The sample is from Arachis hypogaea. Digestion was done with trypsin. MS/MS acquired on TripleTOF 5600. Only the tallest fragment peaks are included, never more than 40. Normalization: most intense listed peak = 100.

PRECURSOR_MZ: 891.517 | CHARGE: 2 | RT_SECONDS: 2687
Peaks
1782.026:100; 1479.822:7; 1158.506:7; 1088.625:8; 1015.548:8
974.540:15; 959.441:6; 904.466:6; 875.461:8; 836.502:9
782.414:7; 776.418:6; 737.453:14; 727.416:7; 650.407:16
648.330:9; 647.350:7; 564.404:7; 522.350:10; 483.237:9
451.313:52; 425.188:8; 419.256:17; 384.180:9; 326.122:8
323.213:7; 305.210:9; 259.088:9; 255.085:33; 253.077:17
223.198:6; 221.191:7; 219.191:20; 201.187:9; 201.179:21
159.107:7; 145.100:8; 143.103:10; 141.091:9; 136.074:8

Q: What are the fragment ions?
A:
305.21: cleaved tag
419.26: b1
451.31: y1
564.40: y2
776.42: b4
875.46: b5
974.54: b6

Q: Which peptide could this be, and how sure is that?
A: (itraq8)-NIDEVVLMLK(itraq8) [firm, 99%]

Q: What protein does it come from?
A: Coatomer subunit beta (Ahy_B09g094594, A0A444XBN7), residues 348 to 357; the same sequence is also encoded elsewhere (other genes: 2).